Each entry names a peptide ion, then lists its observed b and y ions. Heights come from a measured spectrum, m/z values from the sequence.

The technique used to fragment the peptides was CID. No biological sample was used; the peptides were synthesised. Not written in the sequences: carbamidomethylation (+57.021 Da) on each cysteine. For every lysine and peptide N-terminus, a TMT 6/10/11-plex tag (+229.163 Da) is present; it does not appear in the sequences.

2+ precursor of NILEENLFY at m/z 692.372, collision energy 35
329.150 38 y2
457.297 4 b2
556.277 4 y4
570.381 12 b3
699.424 12 b4
814.362 8 y6
828.466 12 b5
942.509 27 b6
1055.593 100 b7
1202.662 4 b8

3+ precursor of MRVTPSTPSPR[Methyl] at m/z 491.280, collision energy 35
189.135 8 y1
235.640 5 y4++
259.160 14 b2++
286.187 9 y2
308.694 2 b3++
329.680 2 y6++
359.218 10 b4++
361.211 4 b1
373.219 4 y3
378.206 9 y7++
407.744 3 b5++
428.730 3 y8++
451.260 9 b6++
470.272 100 y4
478.264 4 y9++
501.784 11 b7++
517.312 4 b2
550.310 3 b8++
556.315 2 y10++
571.320 15 y5
593.826 38 b9++
616.380 2 b3
642.353 11 b10++
658.352 47 y6
717.428 3 b4
755.405 16 y7
856.452 3 y8
955.521 1 y9
1002.560 2 b7

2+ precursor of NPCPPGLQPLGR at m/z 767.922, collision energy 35
344.213 41 b1
345.224 5 y3
419.251 3 y8++
441.266 3 b2
442.277 11 y4
467.777 11 y9++
570.336 3 y5
596.319 2 y11++
601.297 28 b3
683.420 1 y6
698.349 3 b4
740.441 6 y7
837.494 8 y8
852.424 3 b6
934.547 53 y9
965.508 9 b7
1093.566 24 b8
1094.578 11 y10
1191.630 100 y11
1303.703 2 b10
1360.724 4 b11

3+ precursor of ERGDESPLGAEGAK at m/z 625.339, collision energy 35
224.160 2 y2++
258.161 3 b2++
344.185 54 b4++
352.711 1 y5++
359.213 3 b1
376.276 30 y1
408.706 23 b5++
437.763 2 y7++
447.313 19 y2
452.222 19 b6++
486.290 13 y8++
500.749 15 b7++
504.334 91 y3
529.806 2 y9++
557.291 49 b8++
572.335 2 b3
585.801 78 b9++
633.377 30 y4
685.841 100 b11++
687.362 11 b4
704.414 18 y5
714.352 32 b12++
749.870 18 b13++
758.402 8 y13++
761.435 49 y6
816.405 4 b5
874.520 10 y7
903.437 9 b6
971.572 10 y8
1058.604 8 y9
1113.574 8 b8
1170.595 5 b9
1187.647 10 y10
1241.632 4 b10
1370.675 1 b11

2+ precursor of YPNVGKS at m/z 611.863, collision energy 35
393.234 46 b1
415.750 3 y6++
463.308 2 y2
520.329 12 y3
559.342 15 b6++
604.329 3 b3
619.398 4 y4
703.398 5 b4
733.441 3 y5
760.419 1 b5
830.493 100 y6

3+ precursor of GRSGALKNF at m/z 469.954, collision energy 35
166.086 9 y1
222.150 36 b2++
265.666 18 b3++
280.129 36 y2
287.192 9 b1
294.177 18 b4++
329.695 18 b5++
375.739 9 y4++
386.237 64 b6++
443.293 18 b2
564.866 36 b7++
587.346 9 b4
621.888 27 b8++
637.387 100 y3
658.383 9 b5
750.471 27 y4
771.467 18 b6
821.508 9 y5
878.530 18 y6
965.562 9 y7